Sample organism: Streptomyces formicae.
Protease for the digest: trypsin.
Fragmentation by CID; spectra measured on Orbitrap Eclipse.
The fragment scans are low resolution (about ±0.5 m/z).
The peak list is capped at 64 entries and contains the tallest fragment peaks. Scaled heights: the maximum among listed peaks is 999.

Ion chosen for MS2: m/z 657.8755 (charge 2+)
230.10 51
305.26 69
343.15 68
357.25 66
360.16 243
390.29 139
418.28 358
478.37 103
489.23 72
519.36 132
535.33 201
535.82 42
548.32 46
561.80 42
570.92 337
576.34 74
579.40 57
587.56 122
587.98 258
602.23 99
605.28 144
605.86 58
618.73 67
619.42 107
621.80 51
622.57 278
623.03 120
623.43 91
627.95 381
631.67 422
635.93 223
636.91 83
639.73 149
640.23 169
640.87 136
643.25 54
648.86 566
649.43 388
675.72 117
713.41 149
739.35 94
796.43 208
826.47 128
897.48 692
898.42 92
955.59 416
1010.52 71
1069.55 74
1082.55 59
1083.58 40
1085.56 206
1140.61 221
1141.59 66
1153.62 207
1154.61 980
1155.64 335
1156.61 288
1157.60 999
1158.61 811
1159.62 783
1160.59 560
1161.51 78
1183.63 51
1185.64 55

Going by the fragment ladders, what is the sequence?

Precursor neutral mass is 1313.736 Da (m/z 657.8755, charge state 2+).

y-ion ladder, read starting at the C-terminus, from H2O plus a proton (19.018):
y ion 360.16: +341.14 = residues not identified by this step
y ion 489.23: +129.07 = E
y ion 602.23: +113.00 = L/I
y ion 739.35: +137.12 = H
y ion 796.43: +57.08 = G
y ion 897.48: +101.05 = T
From the final y ion to the whole peptide (MH+): 417.26 = L/I with the terminal +304.21

b series, N-terminal end first, starting from the mass of a proton (1.007):
b1 418.28: +417.27 = L/I with the terminal +304.21
b2 519.36: +101.08 = T
b3 576.34: +56.98 = G
b4 713.41: +137.07 = H
b5 826.47: +113.06 = L/I
b6 955.59: +129.12 = E
b7 1069.55: +113.96 = N
b8 1140.61: +71.06 = A
End of the b ladder to MH+ - H2O: 156.12 = R

So the match is (tmtpro)-LTGHLENAR, and its mass works out to 1313.738 Da. The mass differences alone cannot distinguish L from I.

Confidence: 99%
Annotated peaks: 343.15 y3-NH3, 357.25 b4++, 360.16 y3, 390.29 a1, 418.28 b1, 478.37 b6++, 489.23 y4, 519.36 b2, 535.33 b7++, 548.32 a3, 570.92 b8++, 576.34 b3, 602.23 y5, 648.86 precursor-H2O++, 713.41 b4, 739.35 y6, 796.43 y7, 826.47 b5, 897.48 y8, 898.42 y8 isotope, 955.59 b6, 1069.55 b7, 1140.61 b8, 1141.59 b8 isotope